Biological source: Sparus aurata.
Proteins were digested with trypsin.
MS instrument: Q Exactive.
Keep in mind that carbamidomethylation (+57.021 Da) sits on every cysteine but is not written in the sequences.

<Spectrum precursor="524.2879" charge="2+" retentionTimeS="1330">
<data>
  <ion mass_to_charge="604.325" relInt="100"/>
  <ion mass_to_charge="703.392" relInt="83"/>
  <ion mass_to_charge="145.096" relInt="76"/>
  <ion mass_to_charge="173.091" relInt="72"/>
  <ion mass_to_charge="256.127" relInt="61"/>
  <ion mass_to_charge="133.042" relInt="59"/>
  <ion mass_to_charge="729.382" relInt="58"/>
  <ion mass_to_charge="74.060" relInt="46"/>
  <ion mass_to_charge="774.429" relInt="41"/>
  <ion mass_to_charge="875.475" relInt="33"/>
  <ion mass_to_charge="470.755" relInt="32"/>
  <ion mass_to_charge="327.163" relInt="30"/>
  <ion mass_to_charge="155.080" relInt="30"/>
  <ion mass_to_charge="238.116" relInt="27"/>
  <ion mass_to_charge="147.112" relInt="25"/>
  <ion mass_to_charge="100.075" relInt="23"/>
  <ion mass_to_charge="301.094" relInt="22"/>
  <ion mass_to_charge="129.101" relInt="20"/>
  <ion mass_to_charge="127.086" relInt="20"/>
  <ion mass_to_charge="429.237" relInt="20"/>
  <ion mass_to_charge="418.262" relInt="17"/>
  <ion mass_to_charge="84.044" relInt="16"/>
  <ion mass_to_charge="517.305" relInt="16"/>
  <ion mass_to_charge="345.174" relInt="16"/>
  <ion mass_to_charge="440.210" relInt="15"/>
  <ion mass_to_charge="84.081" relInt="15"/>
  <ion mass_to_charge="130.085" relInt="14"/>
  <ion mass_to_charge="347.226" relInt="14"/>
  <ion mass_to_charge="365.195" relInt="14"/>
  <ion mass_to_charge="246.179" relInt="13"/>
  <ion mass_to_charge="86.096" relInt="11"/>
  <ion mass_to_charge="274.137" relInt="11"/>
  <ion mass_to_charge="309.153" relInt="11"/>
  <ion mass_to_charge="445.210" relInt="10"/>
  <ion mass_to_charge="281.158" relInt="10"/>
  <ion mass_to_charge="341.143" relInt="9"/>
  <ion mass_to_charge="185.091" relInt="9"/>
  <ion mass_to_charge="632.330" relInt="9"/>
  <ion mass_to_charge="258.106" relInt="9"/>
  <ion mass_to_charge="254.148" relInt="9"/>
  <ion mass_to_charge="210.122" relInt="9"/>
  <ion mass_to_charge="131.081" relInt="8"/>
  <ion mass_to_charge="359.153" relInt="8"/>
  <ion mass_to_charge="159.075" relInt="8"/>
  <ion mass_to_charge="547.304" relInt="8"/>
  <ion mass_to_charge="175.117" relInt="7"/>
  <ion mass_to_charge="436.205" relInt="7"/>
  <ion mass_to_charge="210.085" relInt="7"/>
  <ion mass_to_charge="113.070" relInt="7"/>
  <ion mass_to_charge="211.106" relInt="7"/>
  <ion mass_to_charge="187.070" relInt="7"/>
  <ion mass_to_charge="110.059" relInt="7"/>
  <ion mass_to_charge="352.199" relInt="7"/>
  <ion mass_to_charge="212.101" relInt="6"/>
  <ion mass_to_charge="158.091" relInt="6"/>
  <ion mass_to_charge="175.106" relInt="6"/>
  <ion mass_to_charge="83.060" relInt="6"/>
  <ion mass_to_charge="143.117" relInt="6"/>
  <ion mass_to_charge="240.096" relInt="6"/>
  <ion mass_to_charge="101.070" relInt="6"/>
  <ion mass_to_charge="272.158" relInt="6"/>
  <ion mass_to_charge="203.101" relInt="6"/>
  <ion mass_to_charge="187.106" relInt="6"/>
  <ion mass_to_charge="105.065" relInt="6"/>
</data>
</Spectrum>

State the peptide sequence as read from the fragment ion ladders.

For the precursor at m/z 524.2879 in charge state 2+, the neutral mass is 1046.561 Da.

y ions: C-terminus first, starting mass water plus a proton (19.018):
y1 147.112: +128.094 = K
y2 246.179: +99.067 = V
y3 347.226: +101.047 = T
y4 418.262: +71.036 = A
y5 547.304: +129.042 = E
y6 604.325: +57.021 = G
y7 703.392: +99.067 = V
y8 774.429: +71.037 = A
y9 875.475: +101.046 = T
Delta mass, final y ion to intact peptide (MH+): 172.09 = a gap, perhaps A + T

b fragments, read from the N-terminus, starting with one proton (1.007):
b2 173.091: +172.084 = a gap, perhaps A + T
b3 274.137: +101.046 = T
b4 345.174: +71.037 = A

Combined: (172.084 Da)TAVGEATVK. These steps give only the mass of each gap.

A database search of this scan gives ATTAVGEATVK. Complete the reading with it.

Gap 172.084 -> AT (172.085)
Peptide mass: 1046.561 Da (calculated).

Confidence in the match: 0.99
Fragment ions: 147.112 [y1], 246.179 [y2], 347.226 [y3], 418.262 [y4], 547.304 [y5], 604.325 [y6], 703.392 [y7], 352.199 [y7(2+)], 774.429 [y8], 875.475 [y9], 173.091 [b2], 274.137 [b3], 345.174 [b4], 129.101 [y1-H2O], 130.085 [y1-NH3], 429.237 [y9-H2O(2+)], 155.080 [b2-H2O], 256.127 [b3-H2O], 327.163 [b4-H2O], 145.096 [a2], 159.075 [int(GE-CO)], 175.106 [int(TT-CO)], 185.091 [int(TT-H2O)], 187.070 [int(GE)], 203.101 [int(TT)], 240.096 [int(GEA-H2O)], 254.148 [int(TAV-H2O)], 258.106 [int(GEA)], 272.158 [int(TAV)], 359.153 [int(GEAT)], 74.060 [imm. T], 84.044 [imm. E-H2O], 84.081 [imm. K-NH3]